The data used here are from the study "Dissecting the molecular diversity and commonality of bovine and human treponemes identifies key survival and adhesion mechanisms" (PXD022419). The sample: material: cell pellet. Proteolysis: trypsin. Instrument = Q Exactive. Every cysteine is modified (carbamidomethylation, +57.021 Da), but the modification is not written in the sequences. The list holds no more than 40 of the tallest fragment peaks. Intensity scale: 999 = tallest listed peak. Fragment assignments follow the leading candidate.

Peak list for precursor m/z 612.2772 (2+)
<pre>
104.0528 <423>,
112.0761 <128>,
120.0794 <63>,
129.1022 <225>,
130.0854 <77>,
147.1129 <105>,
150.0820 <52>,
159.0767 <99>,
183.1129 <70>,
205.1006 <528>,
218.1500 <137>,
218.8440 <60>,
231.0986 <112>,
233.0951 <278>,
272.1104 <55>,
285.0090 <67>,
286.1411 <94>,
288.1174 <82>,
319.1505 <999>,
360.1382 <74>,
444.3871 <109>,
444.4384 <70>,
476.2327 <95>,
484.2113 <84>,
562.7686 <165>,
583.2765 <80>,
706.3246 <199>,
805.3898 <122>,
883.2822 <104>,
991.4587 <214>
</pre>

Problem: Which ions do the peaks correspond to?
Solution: 147.1129 y1, 218.1500 y2, 476.2327 y4, 706.3246 y6, 805.3898 y7, 991.4587 y9, 233.0951 b2, 129.1022 y1-H2O, 130.0854 y1-NH3, 205.1006 a2, 159.0767 TG internal, 231.0986 TE internal, 286.1411 GEV internal, 288.1174 TGE internal, 360.1382 TEE internal, 104.0528 imm. M

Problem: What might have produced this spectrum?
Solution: MTGEVTEEEAK
Confidence in the match: 0.99

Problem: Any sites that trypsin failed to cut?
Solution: No.

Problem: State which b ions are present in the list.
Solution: b2.